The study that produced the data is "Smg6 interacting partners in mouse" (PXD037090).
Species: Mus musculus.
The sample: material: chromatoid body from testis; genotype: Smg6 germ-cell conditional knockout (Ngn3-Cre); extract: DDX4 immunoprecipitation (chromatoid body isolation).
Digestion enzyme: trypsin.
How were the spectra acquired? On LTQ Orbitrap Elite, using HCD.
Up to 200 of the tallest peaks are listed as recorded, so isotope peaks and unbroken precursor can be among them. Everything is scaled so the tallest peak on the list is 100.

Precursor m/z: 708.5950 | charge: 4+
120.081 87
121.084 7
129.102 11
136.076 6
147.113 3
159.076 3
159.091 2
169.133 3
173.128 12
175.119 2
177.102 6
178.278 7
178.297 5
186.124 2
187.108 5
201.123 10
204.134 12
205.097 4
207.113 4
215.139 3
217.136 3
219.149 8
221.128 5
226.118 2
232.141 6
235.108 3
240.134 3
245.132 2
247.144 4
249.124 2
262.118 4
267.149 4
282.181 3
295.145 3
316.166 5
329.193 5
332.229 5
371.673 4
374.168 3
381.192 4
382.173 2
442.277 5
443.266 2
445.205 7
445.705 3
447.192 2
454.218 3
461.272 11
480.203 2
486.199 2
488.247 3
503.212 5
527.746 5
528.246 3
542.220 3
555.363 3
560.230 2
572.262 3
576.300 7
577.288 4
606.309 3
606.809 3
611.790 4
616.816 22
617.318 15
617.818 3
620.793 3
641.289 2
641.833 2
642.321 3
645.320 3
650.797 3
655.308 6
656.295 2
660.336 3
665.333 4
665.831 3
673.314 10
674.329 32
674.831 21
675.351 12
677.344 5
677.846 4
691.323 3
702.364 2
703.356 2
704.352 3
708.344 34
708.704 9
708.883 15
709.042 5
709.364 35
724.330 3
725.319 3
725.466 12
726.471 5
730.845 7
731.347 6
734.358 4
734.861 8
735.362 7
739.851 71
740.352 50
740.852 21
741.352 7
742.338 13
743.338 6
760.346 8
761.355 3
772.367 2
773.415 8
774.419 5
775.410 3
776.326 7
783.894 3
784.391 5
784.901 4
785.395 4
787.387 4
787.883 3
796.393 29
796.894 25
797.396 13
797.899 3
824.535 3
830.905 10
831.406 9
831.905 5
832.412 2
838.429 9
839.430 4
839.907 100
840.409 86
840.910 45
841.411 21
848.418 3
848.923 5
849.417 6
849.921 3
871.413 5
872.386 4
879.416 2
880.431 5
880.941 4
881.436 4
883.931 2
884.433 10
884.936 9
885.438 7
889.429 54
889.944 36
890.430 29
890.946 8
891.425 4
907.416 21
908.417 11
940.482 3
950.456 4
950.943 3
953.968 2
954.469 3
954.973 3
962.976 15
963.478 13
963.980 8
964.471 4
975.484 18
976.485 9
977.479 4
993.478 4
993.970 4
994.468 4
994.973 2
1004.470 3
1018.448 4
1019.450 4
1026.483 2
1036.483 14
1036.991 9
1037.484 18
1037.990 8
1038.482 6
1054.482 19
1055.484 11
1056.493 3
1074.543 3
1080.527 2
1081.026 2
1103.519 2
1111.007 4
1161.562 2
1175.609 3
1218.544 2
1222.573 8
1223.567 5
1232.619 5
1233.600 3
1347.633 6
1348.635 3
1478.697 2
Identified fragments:
147.113  y(1)+ +K
204.134  y(2)+ +G
332.229  y(3)+ +K
461.272  y(4)+ +E
576.300  y(5)+ +D
838.429  y(7)+ +YV
975.484  y(8)+ +H
488.247  y(8)++
1175.609  y(10)+ +TV
1232.619  y(11)+ +G
616.816  y(11)++
674.329  y(12)++ +D
1478.697  y(13)+ +M
739.851  y(13)++
796.393  y(14)++ +L
839.907  y(15)++ +S
962.976  y(17)++ +FV
642.321  y(17)+++
159.076  b(2)+ +TG
374.168  b(4)+ +SQ
503.212  b(5)+ +E
560.230  b(6)+ +G
673.314  b(7)+ +L
760.346  b(8)+ +S
907.416  b(9)+ +F
1054.482  b(10)+ +F
129.102  y(1)-H2O+
186.124  y(2)-H2O+
187.108  y(2)-NH3+
730.845  y(13)-H2O++
787.387  y(14)-H2O++
830.905  y(15)-H2O++
880.431  y(16)-H2O++
953.968  y(17)-H2O++
954.469  y(17)-NH3++
542.220  b(6)-H2O+
655.308  b(7)-H2O+
742.338  b(8)-H2O+
1222.573  b(12)-H2O+
645.320  a(7)+
879.416  a(9)+
1026.483  a(10)+
173.128  LS-CO internal
201.123  LS internal
207.113  SF-CO internal
217.136  LM-CO internal
219.149  FV-CO internal
235.108  SF internal
245.132  LM internal
247.144  FV internal
267.149  FF-CO internal
295.145  FF internal
382.173  SFF internal
447.192  SLMD internal
120.081  immonium F
136.076  immonium Y
121.084  immonium F isotope
617.318  y(11)++ isotope
617.818  y(11)++ 2nd isotope
674.831  y(12)++ isotope
731.347  y(13)-H2O++ isotope
740.352  y(13)++ isotope
740.852  y(13)++ 2nd isotope
741.352  y(13)++ 3rd isotope
743.338  b(8)-H2O+ isotope
761.355  b(8)+ isotope
787.883  y(14)-H2O++ isotope
796.894  y(14)++ isotope
797.396  y(14)++ 2nd isotope
797.899  y(14)++ 3rd isotope
831.406  y(15)-H2O++ isotope
831.905  y(15)-H2O++ 2nd isotope
832.412  y(15)-H2O++ 3rd isotope
839.430  y(7)+ isotope
840.409  y(15)++ isotope
840.910  y(15)++ 2nd isotope
841.411  y(15)++ 3rd isotope
880.941  y(16)-H2O++ isotope
881.436  y(16)-H2O++ 2nd isotope
908.417  b(9)+ isotope
954.973  y(17)-NH3++ isotope
963.478  y(17)++ isotope
963.980  y(17)++ 2nd isotope
976.485  y(8)+ isotope
977.479  y(8)+ 2nd isotope
1055.484  b(10)+ isotope
1056.493  b(10)+ 2nd isotope
1223.567  b(12)-H2O+ isotope
Top candidate: TGSQEGLSFFVSLMDGTVHYVDEKGK (confident, 99%)
Mods: none
Precursor mass error: +0.9 ppm
Intensity explained: 62%
Backbone bonds with an ion: 21 of 25
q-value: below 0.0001
Protein match: Intraflagellar transport protein 140 homolog (Ift140, E9PY46)
Protein positions: 197-222
Order not shown by the fragments: T1-G2, S3-Q4, T17-V18, Y20-V21